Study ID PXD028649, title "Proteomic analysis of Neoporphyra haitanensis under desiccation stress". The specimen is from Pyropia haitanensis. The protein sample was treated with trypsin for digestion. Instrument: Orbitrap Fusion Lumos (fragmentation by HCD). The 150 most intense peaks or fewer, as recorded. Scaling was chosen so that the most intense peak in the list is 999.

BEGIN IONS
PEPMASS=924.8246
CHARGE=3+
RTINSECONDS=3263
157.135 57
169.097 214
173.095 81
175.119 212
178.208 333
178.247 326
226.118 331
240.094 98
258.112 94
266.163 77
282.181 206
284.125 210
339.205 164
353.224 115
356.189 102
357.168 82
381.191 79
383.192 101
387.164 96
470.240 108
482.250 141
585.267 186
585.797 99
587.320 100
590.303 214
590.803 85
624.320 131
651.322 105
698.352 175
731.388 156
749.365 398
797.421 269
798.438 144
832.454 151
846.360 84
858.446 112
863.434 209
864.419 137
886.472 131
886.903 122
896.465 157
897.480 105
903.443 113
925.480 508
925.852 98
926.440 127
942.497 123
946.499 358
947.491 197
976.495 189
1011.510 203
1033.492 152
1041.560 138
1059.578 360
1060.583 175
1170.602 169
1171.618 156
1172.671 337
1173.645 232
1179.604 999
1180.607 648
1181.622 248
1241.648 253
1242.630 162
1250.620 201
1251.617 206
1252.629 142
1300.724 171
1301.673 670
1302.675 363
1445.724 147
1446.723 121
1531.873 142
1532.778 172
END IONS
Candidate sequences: {"LAGNPQLTFVEAPALAPADVVIDDAHK": "strong, 90%"}
Elemental formula: C125H198N32O39
Share of listed intensity explained: 34%
Source protein: Uncharacterized protein (I4F81_002868, A0ACC3BQN6)
Observed mass: 2771.452 Da
Order taken from the database: L1-N4, P5-F9, P13-L15, P17-A18, D24-K27
Identified fragments: 470.240 y4, 585.267 y5, 698.352 y6, 797.421 y7, 896.465 y8, 1011.510 y9, 1179.604 y11, 590.303 y11 2+, 1250.620 y12, 356.189 b4, 942.497 b9, 1041.560 b10, 1170.602 b11, 1241.648 b12, 284.125 y5-H2O 2+, 157.135 a2, 282.181 int(PAL), 383.192 int(PADV), 587.320 int(PQLTF), 590.803 y11 2+ isotope, 1180.607 y11 isotope, 1251.617 y12 isotope, 1252.629 y12 2nd isotope